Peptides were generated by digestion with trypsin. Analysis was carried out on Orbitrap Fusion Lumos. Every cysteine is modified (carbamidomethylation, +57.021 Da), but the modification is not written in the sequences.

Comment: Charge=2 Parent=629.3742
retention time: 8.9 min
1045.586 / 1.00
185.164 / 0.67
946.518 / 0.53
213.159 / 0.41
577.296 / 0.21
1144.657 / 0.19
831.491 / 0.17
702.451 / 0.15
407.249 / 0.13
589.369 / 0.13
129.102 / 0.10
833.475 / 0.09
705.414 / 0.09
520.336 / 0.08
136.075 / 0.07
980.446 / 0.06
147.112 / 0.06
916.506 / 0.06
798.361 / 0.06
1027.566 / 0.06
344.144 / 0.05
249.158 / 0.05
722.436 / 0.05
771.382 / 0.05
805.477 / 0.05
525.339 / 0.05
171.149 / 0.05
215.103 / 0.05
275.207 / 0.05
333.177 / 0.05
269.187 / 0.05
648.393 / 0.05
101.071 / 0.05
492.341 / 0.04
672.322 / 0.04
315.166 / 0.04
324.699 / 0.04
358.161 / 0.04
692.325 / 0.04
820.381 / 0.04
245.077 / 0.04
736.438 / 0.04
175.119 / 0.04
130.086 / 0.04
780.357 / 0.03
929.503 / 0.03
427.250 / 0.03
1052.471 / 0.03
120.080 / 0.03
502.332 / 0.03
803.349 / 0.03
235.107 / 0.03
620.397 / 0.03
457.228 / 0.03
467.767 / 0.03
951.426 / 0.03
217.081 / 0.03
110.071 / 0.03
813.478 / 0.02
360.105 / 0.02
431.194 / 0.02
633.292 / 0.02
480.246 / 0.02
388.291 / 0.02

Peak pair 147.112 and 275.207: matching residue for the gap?
They sit 128.095 apart, and that matches lysine (K) (residue mass 128.095).

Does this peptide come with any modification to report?
No.

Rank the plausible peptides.
IVVDELSNLKK (0.99)

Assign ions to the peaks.
1045.586 → y9
185.164 → a2
946.518 → y8
213.159 → b2
1144.657 → y10
831.491 → y7
702.451 → y6
589.369 → y5
129.102 → y1-H2O
147.112 → y1
344.144 → internal VDE
215.103 → internal VD
275.207 → y2
315.166 → internal LSN
358.161 → internal DEL
245.077 → internal DE
130.086 → y1-NH3
427.250 → b4
502.332 → y4
457.228 → internal VDEL
217.081 → internal DE-CO
813.478 → y7-H2O
388.291 → y3

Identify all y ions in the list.
y1, y2, y3, y4, y5, y6, y7, y8, y9 and y10.

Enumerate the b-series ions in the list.
b2 and b4.

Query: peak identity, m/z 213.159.
Ion b2 is the peak at m/z 213.159: the first 2 residues (IV), charge 1+.